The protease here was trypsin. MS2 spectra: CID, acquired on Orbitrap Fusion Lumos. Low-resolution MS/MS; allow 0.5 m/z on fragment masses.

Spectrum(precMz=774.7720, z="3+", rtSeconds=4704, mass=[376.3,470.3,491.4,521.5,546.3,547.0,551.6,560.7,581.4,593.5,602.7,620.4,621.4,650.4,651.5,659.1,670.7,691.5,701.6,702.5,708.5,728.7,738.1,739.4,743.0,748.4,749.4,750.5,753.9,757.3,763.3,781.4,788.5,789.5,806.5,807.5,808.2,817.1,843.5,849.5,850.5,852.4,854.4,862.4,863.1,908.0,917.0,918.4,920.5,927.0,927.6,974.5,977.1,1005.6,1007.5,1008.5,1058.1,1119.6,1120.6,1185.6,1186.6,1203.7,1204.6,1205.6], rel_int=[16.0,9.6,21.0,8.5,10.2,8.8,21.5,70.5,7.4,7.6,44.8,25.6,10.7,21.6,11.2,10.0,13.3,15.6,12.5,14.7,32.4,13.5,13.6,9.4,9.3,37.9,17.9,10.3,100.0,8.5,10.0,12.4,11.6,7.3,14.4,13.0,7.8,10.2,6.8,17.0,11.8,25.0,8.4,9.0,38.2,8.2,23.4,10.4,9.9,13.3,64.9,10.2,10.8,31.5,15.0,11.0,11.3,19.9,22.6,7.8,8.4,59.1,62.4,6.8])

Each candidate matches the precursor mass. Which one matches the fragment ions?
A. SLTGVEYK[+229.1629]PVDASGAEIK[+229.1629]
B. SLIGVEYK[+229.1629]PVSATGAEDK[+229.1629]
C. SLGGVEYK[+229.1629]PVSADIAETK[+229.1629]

B

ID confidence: 0.99
Labelled peaks: 376.3: y1, 470.3: b5, 491.4: y2, 560.7: b8++, 581.4: b6-H2O, 593.5: y10-H2O++, 602.7: y10++, 620.4: y3, 621.4: y3 isotope, 670.7: y15+++, 691.5: y4, 708.5: y16+++, 728.7: b12-H2O++, 748.4: y5, 749.4: y5 isotope, 849.5: y6, 850.5: y6 isotope, 862.4: y12++, 920.5: y7, 927.0: y13++, 1007.5: y8, 1008.5: y8 isotope, 1119.6: b8, 1185.6: y10-H2O, 1186.6: y10-NH3, 1203.7: y10